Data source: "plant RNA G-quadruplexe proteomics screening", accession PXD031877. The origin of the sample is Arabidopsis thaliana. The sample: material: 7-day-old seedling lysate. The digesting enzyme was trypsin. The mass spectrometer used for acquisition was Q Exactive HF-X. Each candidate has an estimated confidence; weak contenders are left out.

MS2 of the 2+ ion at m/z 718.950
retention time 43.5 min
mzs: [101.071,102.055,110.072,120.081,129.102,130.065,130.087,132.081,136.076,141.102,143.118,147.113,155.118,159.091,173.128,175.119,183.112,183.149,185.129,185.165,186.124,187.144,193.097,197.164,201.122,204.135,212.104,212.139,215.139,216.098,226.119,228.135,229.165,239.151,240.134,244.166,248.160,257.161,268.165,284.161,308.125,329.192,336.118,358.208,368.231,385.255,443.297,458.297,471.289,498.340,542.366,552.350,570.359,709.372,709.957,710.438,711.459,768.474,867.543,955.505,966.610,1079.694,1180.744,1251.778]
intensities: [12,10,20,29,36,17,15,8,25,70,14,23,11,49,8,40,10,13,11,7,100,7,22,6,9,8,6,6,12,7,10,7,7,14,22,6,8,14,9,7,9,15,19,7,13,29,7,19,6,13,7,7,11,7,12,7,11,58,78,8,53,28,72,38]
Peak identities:
b1: 186.124
y8: 867.543
y11: 1180.744
y7: 768.474
y9: 966.610
y1: 175.119
y12: 1251.778
y3: 385.255
y10: 1079.694
b2-NH3: 240.134
b2: 257.161
b2-H2O: 239.151
y3-NH3: 368.231
y4: 498.340
internal TL: 215.139
b5: 570.359
a4: 443.297
b3: 358.208
a5: 542.366
internal TL-CO: 187.144
b5-H2O: 552.350
prec-NH3²⁺: 710.438
a2: 229.165
b4: 471.289
Peptide call: (cam)-KATLVVGNVLPLR
Match confidence: likely, 75%
Other contenders: K(cam)ATLVVGNVLPLR [unlikely, 10%]
Measured neutral mass: 1435.885 Da